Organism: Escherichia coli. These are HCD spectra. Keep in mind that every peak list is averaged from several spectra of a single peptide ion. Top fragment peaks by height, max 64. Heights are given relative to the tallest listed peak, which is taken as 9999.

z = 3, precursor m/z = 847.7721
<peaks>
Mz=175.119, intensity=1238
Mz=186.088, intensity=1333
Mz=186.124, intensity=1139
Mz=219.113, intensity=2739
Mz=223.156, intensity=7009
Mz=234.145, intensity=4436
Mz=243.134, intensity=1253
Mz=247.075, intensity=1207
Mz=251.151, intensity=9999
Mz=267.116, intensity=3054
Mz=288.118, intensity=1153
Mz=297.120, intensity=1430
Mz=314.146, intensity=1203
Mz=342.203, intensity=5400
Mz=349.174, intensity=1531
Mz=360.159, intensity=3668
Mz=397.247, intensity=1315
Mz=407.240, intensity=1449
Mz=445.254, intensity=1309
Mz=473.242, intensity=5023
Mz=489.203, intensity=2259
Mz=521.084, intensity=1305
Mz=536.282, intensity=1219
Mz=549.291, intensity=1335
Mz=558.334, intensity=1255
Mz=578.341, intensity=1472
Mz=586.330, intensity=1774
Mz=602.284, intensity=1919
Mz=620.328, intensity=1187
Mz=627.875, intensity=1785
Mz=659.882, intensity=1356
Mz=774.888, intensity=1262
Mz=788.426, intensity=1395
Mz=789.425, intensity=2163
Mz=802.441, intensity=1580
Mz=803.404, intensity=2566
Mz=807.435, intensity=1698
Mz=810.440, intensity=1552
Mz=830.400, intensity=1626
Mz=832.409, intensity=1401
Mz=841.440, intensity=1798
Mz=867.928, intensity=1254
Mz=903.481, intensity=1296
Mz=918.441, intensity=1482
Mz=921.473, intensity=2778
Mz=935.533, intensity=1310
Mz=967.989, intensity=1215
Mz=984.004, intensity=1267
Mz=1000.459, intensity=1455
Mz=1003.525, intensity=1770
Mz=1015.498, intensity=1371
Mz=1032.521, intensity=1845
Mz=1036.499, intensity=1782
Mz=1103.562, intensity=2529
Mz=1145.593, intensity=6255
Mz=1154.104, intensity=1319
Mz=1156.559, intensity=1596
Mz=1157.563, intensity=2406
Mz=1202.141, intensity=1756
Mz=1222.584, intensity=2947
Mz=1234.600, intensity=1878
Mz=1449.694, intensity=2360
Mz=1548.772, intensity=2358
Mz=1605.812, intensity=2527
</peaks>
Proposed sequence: HLGVEASLKPTK(cm)WDGMLASLDSK
Estimated confidence: 0.99
Mods: carboxymethylation on K12
Molecular formula: C112H181N29O36S
Calculated monoisotopic mass: 2540.2945 Da
Intensity explained: 39%
Source protein: L-cystine-binding protein TcyJ (tcyJ, P0AEM9)
Organism: Escherichia coli
Stretches of unproven order: H1-L2, G3-V4, S7-L8, P10-K12, G15-L17, S19-L20, S22-K23
Peak identities: y2 234.145; y3 349.174; y5 549.291; y6 620.328; y9 921.473; y10 1036.499; y11 1222.584; y15^2 867.928; y17^2 967.989; y18^2 1003.525; b2 251.151; b4 407.240; b5 536.282; b8 807.435; b9 935.533; y9-H2O 903.481; b8-H2O 789.425; b21-H2O^2 1145.593; a2 223.156; internal-EAS 288.118